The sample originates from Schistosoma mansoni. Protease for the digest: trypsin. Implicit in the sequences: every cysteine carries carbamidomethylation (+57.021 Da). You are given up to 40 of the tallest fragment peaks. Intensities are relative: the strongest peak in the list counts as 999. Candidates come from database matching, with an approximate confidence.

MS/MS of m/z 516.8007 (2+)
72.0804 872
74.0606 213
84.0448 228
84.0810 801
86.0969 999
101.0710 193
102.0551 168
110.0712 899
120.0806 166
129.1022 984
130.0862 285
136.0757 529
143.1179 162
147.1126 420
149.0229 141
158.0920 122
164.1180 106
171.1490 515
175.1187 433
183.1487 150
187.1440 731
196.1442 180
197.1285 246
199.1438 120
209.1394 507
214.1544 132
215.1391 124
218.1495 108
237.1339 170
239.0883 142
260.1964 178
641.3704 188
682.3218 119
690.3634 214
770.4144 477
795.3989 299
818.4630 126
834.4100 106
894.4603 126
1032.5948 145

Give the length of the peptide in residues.
It has 9 residues.

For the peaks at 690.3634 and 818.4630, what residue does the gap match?
Observed 128.0996, residue mass 128.0950, matched to lysine (K).

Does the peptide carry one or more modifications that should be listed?
No, none to report.

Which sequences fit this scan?
#1 TLKDSVELK (confidence 0.99)

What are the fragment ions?
86.0969: imm L/I
129.1022: y1-H2O
72.0804: imm V
84.0810: imm K-NH3
187.1440: a2
147.1126: y1
130.0862: y1-NH3
197.1285: b2-H2O
84.0448: imm E-H2O
690.3634: y6
74.0606: a1
260.1964: y2
102.0551: imm E
1032.5948: p
818.4630: y7
215.1391: b2

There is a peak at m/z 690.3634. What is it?
m/z 690.3634: y6, the last 6 residues (DSVELK), charge 1+.

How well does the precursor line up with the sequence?
The theoretical m/z is 516.8004, which gives an error of +0.6 ppm.

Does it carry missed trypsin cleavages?
1; cleavage was missed after K3.